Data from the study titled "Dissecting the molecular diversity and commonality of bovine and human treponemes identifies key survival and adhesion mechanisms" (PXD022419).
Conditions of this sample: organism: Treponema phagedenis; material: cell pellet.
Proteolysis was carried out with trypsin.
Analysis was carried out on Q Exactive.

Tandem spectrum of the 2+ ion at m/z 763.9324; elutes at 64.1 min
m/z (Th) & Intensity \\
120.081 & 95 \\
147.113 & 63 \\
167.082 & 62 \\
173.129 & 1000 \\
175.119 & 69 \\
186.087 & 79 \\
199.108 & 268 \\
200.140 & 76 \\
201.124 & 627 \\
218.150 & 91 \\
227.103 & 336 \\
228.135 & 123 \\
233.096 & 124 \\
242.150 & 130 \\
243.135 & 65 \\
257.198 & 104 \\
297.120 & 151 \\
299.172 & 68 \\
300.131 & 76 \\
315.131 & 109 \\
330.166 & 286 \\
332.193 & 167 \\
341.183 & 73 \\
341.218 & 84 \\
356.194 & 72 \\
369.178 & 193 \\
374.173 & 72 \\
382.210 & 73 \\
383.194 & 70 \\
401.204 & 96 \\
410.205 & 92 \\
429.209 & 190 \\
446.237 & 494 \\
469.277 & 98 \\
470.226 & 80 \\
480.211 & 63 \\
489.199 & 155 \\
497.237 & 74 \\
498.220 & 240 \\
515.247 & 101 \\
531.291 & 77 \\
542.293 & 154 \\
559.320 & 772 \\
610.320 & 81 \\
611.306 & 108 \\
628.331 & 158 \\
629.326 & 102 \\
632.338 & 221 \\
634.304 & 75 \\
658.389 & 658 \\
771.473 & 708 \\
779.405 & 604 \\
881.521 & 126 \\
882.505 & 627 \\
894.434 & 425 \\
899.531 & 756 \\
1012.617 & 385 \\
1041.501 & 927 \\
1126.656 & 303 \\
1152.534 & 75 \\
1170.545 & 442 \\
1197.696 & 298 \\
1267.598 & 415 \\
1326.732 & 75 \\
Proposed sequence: SLEANIQLVLNNAK (0.99)
Molecular formula: C66H115N19O22; Monoisotopic mass: 1525.8464 Da; Precursor mass error: +2.5 ppm; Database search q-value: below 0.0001; Neutral mass: 1525.850 Da
Annotated peaks: {"173.13": "a2", "559.32": "y5", "899.53": "y8", "771.47": "y7", "658.39": "y6", "201.12": "b2", "882.51": "y8-NH3", "446.24": "y4", "1012.62": "y9", "1126.66": "y10", "1197.70": "y11", "330.17": "b3", "498.22": "b5-NH3", "429.21": "y4-NH3", "332.19": "y3", "628.33": "b6", "542.29": "y5-NH3", "297.12": "internal EAN-H2O", "242.15": "internal IQ", "228.14": "internal NI", "315.13": "internal EAN", "611.31": "b6-NH3", "515.25": "b5", "469.28": "internal NIQL", "401.20": "b4", "218.15": "y2", "341.22": "internal QLV", "610.32": "b6-H2O", "186.09": "internal AN", "200.14": "y2-H2O", "300.13": "internal NNA", "1326.73": "y12", "497.24": "b5-H2O", "356.19": "internal NIQ", "383.19": "b4-H2O", "299.17": "internal ANI", "243.14": "internal LE", "147.11": "y1"}
Further peaks fit a co-eluting peptide: EMPEFDFTLNER (2+, m/z 764.34): y1 175.12, y4 531.29, y5 632.34, y6 779.41, y7 894.43, y8 1041.50, y9 1170.55, y10 1267.60